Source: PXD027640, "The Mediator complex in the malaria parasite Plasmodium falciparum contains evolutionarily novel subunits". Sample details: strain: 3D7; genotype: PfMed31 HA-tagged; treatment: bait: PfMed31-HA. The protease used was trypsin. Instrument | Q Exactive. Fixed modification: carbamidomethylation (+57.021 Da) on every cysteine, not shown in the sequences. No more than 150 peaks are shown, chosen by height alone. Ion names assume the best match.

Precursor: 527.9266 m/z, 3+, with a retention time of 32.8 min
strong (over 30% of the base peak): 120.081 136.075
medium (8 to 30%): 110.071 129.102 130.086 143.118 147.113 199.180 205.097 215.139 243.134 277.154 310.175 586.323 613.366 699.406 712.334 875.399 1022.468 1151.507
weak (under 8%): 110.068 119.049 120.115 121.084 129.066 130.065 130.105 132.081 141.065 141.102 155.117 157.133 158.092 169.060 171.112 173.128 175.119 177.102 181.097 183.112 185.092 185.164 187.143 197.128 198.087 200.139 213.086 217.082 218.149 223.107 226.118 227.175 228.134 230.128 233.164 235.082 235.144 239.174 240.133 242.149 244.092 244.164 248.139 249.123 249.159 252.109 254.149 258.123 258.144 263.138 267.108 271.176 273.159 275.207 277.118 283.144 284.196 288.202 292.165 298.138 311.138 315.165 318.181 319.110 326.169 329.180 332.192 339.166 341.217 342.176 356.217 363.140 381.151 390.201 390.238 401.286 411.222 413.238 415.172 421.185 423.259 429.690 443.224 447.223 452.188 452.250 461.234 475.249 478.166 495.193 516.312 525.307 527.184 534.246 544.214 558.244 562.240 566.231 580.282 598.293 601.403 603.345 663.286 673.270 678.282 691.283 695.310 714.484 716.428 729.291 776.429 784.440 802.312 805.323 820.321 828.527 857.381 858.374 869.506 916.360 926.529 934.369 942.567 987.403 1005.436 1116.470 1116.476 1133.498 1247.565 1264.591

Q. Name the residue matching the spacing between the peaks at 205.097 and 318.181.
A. They sit 113.084 apart, and that matches leucine or isoleucine (L/I) (residue mass 113.084).

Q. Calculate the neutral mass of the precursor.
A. The calculation (m/z − 1.00728) × 3 returns 1580.758 Da.

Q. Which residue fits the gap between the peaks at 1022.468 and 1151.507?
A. With a residue mass of 129.043, glutamate (E) matches the gap of 129.039.

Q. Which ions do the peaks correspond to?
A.
m/z 110.07: imm(H)
m/z 120.08: imm(F)
m/z 121.08: imm(F) M+1
m/z 129.10: y1-H2O
m/z 130.09: y1-NH3
m/z 130.11: y1-H2O M+1
m/z 136.08: imm(Y)
m/z 143.12: int(GI-CO)
m/z 147.11: y1
m/z 171.11: int(GI)
m/z 177.10: a2
m/z 199.18: int(II-CO)
m/z 200.14: y2-H2O
m/z 205.10: b2
m/z 215.14: int(IE-CO)
m/z 218.15: y2
m/z 227.18: int(II)
m/z 243.13: int(IE)
m/z 244.09: int(EN)
m/z 249.12: int(EF-CO)
m/z 252.11: int(NH)
m/z 267.11: int(HE)
m/z 277.12: int(EF)
m/z 283.14: int(FY-CO)
m/z 284.20: int(GII)
m/z 311.14: int(FY)
m/z 315.17: y3-NH3
m/z 318.18: b3
m/z 332.19: y3
m/z 356.22: int(IIE)
m/z 363.14: int(NHE-H2O)
m/z 381.15: int(NHE)
m/z 390.20: int(IEF)
m/z 413.24: int(GIIE)
m/z 415.17: int(YNH)
m/z 429.69: y7-NH3++
m/z 443.22: y4-H2O
m/z 452.19: int(HENA)
m/z 461.23: y4
m/z 495.19: int(NHEN)
m/z 544.21: int(YNHE)
m/z 562.24: int(FYNH)
m/z 580.28: y5-H2O
m/z 598.29: y5
m/z 695.31: y6-NH3
m/z 712.33: y6
m/z 857.38: y7-H2O
m/z 858.37: y7-NH3
m/z 875.40: y7
m/z 1005.44: y8-NH3
m/z 1022.47: y8
m/z 1133.50: y9-H2O
m/z 1151.51: y9
m/z 1247.57: y10-NH3
m/z 1264.59: y10

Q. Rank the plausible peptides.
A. {"FGIIEFYNHENAK": "firm, 99%"}

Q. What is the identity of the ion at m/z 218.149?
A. The peak at m/z 218.149 is assigned to y2, which represents the last 2 residues (AK), charge 1+.

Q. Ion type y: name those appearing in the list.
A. y1, y2, y3, y4, y5, y6, y7, y8, y9 and y10.

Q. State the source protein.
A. RNA-binding protein, putative (PF3D7_1004400, Q8IJZ3), residues 481 to 493.

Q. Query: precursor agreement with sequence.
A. We calculate m/z 527.9281, so the error is -2.8 ppm.